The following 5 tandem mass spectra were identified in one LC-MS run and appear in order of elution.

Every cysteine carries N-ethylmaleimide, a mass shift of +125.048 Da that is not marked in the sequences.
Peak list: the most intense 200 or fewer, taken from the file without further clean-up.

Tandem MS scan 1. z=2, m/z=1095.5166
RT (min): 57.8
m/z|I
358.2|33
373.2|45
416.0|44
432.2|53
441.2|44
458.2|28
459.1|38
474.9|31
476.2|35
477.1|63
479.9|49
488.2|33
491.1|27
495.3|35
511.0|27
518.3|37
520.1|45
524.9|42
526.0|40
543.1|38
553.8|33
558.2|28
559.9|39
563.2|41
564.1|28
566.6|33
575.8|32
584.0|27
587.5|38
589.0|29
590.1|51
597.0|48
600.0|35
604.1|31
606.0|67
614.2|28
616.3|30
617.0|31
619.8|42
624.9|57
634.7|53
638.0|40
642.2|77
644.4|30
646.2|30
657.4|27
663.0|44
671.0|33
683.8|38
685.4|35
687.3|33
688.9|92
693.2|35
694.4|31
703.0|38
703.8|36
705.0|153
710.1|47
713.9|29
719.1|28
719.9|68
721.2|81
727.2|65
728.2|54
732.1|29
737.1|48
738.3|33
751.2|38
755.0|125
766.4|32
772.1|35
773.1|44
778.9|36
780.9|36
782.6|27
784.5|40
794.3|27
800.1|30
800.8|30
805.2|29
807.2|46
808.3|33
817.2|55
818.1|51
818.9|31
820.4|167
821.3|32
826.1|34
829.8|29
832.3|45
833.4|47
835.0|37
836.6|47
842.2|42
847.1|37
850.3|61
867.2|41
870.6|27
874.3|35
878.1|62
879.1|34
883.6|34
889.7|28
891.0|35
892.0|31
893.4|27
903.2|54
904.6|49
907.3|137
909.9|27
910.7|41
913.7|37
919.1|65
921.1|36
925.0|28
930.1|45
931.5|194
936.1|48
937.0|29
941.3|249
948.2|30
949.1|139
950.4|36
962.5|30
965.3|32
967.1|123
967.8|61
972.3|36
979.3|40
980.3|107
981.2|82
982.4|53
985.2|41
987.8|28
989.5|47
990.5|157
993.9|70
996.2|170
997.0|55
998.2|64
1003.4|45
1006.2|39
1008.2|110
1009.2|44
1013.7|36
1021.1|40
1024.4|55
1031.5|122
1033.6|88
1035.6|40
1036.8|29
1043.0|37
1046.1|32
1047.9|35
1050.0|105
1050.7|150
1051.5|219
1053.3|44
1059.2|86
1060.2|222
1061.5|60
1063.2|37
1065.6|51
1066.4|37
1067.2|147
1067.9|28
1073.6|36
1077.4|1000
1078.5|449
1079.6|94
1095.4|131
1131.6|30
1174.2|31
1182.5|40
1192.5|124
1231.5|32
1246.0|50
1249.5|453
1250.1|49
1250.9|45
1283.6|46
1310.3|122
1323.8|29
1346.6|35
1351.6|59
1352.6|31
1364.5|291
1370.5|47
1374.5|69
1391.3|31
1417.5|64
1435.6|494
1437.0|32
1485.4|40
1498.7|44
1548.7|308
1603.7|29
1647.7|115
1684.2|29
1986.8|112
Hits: {"VEEGQVIADGPSTSN[Deamidated]GEMALGK": "fairly confident"}
Calculated mass: 2189.0158 Da; Bonds covered: 10 of 21; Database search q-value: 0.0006; Order not fixed by the main ion series: V1-Q5, P11-S12, N15-L20, G21-K22
Assigned peaks: 543.1 b5; 614.2 a6; 642.2 b6; 687.3 y7-H2O; 820.4 y8; 821.3 y8 isotope; 907.3 y9; 941.3 b9; 980.3 b10-H2O; 981.2 b10-H2O isotope; 990.5 y10-H2O; 1077.4 b11-H2O; 1078.5 b11-H2O isotope; 1182.5 b12; 1192.5 y12; 1231.5 y13-H2O; 1249.5 y13; 1283.6 b13; 1346.6 y14-H2O; 1364.5 y14; 1370.5 b14; 1435.6 y15; 1548.7 y16; 1647.7 y17; 1986.8 b20

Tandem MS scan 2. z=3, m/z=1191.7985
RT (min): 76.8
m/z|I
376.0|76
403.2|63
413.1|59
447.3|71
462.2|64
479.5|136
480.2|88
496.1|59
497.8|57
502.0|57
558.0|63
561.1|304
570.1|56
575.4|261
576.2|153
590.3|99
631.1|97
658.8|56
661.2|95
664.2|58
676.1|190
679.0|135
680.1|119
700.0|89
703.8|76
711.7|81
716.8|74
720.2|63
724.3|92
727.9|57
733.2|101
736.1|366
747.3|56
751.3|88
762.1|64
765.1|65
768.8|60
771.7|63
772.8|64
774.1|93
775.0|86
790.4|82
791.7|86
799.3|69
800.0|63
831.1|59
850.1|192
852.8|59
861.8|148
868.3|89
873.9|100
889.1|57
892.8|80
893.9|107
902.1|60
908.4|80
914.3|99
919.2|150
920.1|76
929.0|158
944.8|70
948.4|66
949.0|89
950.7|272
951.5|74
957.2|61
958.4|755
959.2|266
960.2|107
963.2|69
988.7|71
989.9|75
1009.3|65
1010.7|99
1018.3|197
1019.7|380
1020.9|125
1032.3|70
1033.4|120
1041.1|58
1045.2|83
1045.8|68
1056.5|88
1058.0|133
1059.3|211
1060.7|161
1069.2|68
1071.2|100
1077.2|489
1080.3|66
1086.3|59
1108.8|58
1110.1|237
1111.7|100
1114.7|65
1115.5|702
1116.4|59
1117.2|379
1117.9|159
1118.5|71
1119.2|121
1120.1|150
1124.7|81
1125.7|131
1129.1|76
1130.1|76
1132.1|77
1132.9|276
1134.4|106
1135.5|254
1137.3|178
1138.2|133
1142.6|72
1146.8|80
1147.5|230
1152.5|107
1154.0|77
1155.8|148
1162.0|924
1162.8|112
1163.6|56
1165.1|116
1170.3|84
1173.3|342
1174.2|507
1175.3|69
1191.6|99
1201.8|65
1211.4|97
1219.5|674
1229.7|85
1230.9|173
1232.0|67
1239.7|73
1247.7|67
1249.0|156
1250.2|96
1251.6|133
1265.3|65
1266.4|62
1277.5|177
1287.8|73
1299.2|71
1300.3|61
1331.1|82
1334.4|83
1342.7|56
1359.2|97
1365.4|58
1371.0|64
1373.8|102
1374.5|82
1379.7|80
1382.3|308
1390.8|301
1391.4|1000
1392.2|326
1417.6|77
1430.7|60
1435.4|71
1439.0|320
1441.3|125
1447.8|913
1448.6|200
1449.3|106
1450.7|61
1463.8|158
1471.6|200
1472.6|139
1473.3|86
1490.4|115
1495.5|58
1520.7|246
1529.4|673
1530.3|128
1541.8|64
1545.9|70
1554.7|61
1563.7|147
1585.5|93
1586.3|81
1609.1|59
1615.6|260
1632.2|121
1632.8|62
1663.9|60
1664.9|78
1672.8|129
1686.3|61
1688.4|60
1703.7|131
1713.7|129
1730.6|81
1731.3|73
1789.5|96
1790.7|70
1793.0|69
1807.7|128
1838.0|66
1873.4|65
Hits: {"LDDGDYLCDDGCHNSCPSCTPGQTQHYK picked at isotope +1": "confident"}
Calculated mass: 3571.3697 Da; Bonds covered: 16 of 27; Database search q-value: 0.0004; Order not fixed by the main ion series: G4-D5, C8-D9, G11-C12, H13-C16, P17-T20, P21-Q23
Assigned peaks: 447.3 y3; 575.4 y4; 661.2 b6-H2O; 893.9 b14²⁺ or y14²⁺; 958.4 y8; 959.2 y8 isotope; 1019.7 y16²⁺; 1077.2 y25³⁺; 1115.5 y26³⁺; 1135.5 b9; 1162.0 y18²⁺; 1219.5 y19²⁺; 1391.4 y21²⁺; 1447.8 y22²⁺; 1449.3 b23²⁺; 1471.6 y12; 1472.6 y12 isotope; 1529.4 y23²⁺; 1563.7 b25²⁺; 1632.2 b26²⁺; 1672.8 y26²⁺; 1713.7 b27²⁺; 1730.6 y27²⁺

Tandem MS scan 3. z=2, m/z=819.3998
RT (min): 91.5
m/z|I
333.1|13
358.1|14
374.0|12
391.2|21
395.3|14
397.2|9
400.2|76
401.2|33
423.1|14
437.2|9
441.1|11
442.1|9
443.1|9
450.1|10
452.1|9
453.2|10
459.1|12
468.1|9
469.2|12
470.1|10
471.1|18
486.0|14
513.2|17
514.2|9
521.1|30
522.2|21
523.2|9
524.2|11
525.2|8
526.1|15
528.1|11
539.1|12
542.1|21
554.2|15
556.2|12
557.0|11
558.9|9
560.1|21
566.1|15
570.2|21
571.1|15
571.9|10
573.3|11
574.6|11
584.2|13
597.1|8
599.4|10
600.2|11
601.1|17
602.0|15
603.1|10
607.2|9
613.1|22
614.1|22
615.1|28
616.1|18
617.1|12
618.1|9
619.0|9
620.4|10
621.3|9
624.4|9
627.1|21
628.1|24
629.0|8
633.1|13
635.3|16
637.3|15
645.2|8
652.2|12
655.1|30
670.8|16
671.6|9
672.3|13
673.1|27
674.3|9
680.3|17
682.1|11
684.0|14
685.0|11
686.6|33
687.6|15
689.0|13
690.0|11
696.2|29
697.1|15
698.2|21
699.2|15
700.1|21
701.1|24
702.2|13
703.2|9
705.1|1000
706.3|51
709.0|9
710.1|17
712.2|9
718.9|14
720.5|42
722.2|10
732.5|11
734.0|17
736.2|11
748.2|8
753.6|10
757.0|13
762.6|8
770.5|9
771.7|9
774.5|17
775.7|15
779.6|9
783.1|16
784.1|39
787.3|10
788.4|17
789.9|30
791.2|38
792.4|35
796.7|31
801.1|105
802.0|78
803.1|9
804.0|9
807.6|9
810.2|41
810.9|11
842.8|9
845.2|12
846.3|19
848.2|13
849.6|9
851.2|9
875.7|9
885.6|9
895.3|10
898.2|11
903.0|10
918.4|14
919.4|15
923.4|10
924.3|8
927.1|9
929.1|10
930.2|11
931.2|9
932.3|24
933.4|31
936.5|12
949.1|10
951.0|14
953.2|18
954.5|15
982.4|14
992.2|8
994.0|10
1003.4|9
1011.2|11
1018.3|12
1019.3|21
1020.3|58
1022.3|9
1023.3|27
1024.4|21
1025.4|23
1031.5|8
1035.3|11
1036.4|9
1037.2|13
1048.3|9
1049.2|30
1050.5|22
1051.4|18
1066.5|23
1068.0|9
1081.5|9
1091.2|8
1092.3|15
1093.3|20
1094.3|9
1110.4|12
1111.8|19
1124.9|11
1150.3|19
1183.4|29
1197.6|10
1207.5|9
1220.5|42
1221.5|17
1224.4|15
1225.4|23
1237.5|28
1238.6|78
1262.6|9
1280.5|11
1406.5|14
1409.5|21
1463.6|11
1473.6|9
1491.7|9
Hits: {"EVPEYSSFQFYLK picked at isotope +1": "fairly confident"}
Calculated mass: 1635.7821 Da; Bonds covered: 3 of 12; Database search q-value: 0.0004; Order not fixed by the main ion series: E1-V2, P3-F8, F10-K13
Assigned peaks: 570.2 y4; 698.2 y5; 705.1 y11²⁺

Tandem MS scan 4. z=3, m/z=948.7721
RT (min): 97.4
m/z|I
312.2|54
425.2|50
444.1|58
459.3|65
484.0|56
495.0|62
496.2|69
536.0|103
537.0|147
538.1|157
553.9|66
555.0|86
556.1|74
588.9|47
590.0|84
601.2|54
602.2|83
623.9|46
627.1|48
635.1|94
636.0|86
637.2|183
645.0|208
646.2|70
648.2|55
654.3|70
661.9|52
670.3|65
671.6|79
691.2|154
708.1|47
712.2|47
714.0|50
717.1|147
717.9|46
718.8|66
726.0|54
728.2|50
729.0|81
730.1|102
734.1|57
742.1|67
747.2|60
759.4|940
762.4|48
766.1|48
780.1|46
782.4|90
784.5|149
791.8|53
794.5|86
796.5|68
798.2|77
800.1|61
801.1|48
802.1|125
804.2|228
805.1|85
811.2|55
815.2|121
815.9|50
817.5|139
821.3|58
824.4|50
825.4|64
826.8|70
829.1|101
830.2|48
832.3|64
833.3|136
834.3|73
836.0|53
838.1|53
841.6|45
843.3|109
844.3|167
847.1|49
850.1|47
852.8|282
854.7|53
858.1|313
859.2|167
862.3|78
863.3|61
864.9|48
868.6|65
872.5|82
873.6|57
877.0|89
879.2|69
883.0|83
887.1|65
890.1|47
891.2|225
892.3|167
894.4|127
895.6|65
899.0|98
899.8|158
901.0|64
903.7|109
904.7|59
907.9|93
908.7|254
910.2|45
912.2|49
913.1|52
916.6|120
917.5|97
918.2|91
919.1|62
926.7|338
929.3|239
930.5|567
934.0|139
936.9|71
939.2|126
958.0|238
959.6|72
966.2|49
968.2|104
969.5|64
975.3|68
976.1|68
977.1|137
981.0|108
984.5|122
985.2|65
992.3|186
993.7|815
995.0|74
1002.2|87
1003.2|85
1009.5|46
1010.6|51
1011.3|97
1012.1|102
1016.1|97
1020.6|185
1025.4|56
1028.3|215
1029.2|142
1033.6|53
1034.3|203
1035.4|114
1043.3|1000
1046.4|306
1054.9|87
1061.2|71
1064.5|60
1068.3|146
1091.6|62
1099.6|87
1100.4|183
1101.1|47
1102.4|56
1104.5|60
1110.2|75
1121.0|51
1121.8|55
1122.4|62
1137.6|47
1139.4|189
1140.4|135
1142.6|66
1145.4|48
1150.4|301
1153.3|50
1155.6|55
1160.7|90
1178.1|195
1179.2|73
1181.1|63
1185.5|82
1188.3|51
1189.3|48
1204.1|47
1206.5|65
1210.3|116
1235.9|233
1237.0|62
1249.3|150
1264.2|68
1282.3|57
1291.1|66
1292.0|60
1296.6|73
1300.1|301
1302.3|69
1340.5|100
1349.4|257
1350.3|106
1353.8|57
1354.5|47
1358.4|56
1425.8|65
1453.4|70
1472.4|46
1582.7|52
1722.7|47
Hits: {"TRTADENDIYSYGFAFTSSDLDGAVK picked at isotope +1": "confident"}
Calculated mass: 2842.2933 Da; Bonds covered: 12 of 25; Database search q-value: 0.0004; Order not fixed by the main ion series: T1-D5, E6-N7, D8-F14, G23-V25
Assigned peaks: 602.2 y6; 717.1 y7; 804.2 y8; 805.1 y8 isotope; 817.5 b14²⁺; 852.8 b15²⁺; 891.2 y9; 926.7 b16²⁺; 977.1 b17²⁺; 992.3 y10; 1011.3 b18-H2O²⁺; 1020.6 b18²⁺; 1028.3 y19²⁺; 1054.9 b19-H2O²⁺; 1139.4 y11; 1140.4 y11 isotope; 1150.4 y21²⁺; 1178.1 b21²⁺; 1210.3 y12; 1235.9 b22²⁺; 1249.3 b11-NH3; 1349.4 b25²⁺

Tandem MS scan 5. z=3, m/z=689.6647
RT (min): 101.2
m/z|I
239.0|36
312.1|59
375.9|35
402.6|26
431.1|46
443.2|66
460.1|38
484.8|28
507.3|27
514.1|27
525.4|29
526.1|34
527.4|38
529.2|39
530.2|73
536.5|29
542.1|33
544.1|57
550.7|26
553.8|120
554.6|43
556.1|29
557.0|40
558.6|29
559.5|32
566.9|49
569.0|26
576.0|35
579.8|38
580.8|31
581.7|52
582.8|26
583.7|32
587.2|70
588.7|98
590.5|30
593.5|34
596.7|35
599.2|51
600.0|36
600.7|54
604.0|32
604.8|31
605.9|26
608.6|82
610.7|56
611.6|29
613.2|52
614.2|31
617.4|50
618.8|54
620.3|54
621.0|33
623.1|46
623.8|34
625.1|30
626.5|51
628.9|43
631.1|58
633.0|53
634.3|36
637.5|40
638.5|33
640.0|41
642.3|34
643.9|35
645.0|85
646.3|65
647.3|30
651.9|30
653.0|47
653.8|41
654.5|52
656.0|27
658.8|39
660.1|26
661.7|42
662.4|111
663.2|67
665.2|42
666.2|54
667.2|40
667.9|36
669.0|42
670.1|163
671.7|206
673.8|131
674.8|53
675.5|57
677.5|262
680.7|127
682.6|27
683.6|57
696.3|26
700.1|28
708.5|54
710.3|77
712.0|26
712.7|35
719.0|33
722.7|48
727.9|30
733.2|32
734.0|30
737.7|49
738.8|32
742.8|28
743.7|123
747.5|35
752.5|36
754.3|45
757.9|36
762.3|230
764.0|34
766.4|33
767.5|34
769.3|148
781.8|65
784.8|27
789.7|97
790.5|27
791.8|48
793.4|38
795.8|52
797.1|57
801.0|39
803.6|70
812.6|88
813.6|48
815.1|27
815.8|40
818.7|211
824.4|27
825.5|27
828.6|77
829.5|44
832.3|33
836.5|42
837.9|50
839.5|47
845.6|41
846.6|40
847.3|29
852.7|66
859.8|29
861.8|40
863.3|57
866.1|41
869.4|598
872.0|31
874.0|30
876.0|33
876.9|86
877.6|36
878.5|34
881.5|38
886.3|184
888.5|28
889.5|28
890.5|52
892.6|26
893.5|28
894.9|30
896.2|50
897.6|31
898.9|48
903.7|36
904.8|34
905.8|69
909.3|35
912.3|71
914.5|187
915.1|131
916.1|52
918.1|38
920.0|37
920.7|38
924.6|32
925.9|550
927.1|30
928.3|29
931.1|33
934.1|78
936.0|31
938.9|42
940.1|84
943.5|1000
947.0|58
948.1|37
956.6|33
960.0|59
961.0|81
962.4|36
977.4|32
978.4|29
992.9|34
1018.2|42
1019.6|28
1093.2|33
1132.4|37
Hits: {"DTLTIVTADHSHVFSFGGY": "confident"}
Calculated mass: 2065.9745 Da; Bonds covered: 11 of 18; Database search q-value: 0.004; Specificity: one end was not made by the enzyme; Order not fixed by the main ion series: D1-T2, V6-T7, A8-V13
Assigned peaks: 443.2 y4; 530.2 y5; 662.4 y12²⁺; 677.5 y6; 762.3 y14²⁺; 769.3 b14²⁺; 818.7 y15²⁺; 869.4 y16²⁺; 886.3 b16²⁺; 915.1 b17²⁺; 925.9 y17²⁺; 943.5 b18²⁺

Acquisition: The protease used was trypsin. Instrument: Orbitrap Fusion Lumos, CID. Fragment m/z values are accurate only to about 0.5.